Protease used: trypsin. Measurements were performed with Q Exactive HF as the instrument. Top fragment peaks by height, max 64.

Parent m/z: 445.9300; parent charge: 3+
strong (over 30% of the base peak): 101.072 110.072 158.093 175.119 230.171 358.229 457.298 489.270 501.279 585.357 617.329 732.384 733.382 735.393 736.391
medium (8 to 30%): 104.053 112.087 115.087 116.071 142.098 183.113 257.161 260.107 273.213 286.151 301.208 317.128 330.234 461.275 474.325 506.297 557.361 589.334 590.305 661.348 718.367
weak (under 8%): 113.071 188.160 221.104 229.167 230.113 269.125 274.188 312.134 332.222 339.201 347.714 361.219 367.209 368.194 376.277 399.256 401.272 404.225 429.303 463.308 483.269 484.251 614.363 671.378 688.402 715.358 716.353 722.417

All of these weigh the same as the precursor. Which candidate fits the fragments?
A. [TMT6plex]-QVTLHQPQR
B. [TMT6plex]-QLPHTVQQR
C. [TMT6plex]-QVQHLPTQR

Best fit: C
For the b and y ions, the match counts are 3 for A, 2 for B and 8 for C.

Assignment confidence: high, 99%
Assigned peaks: 175.119 y1; 404.225 y3; 501.279 y4; 614.363 y5; 358.229 b1; 457.298 b2; 585.357 b3; 722.417 b4; 158.093 y1-NH3; 286.151 y2-NH3; 483.269 y4-H2O; 484.251 y4-NH3; 367.209 y6-H2O^2+; 330.234 a1; 429.303 a2; 557.361 a3; 230.113 internal TQ; 101.072 imm Q; 110.072 imm H; 112.087 imm R-NH3; 230.171 whole tag